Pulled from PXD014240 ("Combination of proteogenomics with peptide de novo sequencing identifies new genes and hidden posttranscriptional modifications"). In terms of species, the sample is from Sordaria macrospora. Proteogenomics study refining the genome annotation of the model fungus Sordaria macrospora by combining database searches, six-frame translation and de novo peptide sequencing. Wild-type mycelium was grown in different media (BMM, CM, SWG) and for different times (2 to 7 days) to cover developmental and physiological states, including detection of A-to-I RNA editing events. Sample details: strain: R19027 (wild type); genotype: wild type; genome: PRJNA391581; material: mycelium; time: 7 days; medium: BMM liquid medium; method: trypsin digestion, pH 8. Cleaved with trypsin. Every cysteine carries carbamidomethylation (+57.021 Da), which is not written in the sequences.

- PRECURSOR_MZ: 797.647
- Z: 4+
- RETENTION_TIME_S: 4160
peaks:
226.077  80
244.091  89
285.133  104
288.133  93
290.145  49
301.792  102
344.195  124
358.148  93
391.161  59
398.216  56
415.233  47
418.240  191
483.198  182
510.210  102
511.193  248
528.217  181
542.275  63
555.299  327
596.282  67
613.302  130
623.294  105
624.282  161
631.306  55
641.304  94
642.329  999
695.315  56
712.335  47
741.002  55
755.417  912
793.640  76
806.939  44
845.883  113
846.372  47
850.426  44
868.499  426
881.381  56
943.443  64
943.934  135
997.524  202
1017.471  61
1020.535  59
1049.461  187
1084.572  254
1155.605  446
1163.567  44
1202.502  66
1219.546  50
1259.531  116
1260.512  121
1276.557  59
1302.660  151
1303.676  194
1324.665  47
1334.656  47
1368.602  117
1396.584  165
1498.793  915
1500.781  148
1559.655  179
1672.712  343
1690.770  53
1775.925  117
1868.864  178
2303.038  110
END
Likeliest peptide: QDFHIAGESYAGHYIPVFASEILSHKDR (prob. 0.99)
Modified residues: none; Molecular formula: C145H211N39O43; Calculated monoisotopic mass: 3186.5523 Da; Share of listed intensity explained: 76%; From protein: Carboxypeptidase (SMACR_01911, A0A8S8ZX07); Neutral mass: 3186.559 Da
Interpreted peaks: y2 = 290.145 | y3 = 418.240 | y4 = 555.299 | y5 = 642.329 | y6 = 755.417 | y7 = 868.499 | y9 = 1084.572 | y10 = 1155.605 | y11 = 1302.660 | y13 = 1498.793 | y18²⁺ = 1020.535 | b2 = 244.091 | b3 = 391.161 | b4 = 528.217 | b5 = 641.304 | b6 = 712.335 | b11 = 1219.546 | b12 = 1276.557 | b16³⁺ = 596.282 | b17²⁺ = 943.443 | b4-H2O = 510.210 | b4-NH3 = 511.193 | b5-H2O = 623.294 | b5-NH3 = 624.282 | b6-NH3 = 695.315 | b8-NH3 = 881.381 | b11-NH3 = 1202.502 | b12-NH3 = 1259.531 | b13-NH3 = 1396.584 | b14-NH3 = 1559.655 | b15-NH3 = 1672.712 | b17-NH3 = 1868.864 | b21-NH3 = 2303.038 | int FH = 285.133 | int PVF = 344.195 | int GHY = 358.148 | int FHI = 398.216 | int PVFA = 415.233 | int PVFASE = 631.306